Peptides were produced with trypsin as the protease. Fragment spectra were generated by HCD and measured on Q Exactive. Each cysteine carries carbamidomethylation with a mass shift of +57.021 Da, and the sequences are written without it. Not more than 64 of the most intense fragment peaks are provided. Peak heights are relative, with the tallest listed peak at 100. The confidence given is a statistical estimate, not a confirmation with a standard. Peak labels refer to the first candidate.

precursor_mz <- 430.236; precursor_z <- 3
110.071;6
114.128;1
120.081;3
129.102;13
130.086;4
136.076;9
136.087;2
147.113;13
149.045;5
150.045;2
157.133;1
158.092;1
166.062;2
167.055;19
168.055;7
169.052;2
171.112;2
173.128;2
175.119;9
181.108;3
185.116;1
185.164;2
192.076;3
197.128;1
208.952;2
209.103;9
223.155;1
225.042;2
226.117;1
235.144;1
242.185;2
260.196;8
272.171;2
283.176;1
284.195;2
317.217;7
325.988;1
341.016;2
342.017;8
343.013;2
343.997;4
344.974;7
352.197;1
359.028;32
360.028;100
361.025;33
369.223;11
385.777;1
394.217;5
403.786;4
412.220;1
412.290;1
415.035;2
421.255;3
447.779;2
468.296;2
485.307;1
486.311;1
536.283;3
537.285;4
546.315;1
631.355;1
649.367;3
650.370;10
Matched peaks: 136.076 is imm. Y; 158.092 is y1-NH3; 175.119 is y1; 185.116 is y3(2+); 226.117 is b2-H2O; 272.171 is y2; 352.197 is y3-NH3; 369.223 is y3; 468.296 is y4; 631.355 is y5
Shortlist: {"DKVDLSYVPPR": "good, 90%"}
PTMs: none; Chemical formula: C58H93N15O18; Explained intensity: 10%; Bond coverage: 5 of 10; Measured neutral mass: 1287.686 Da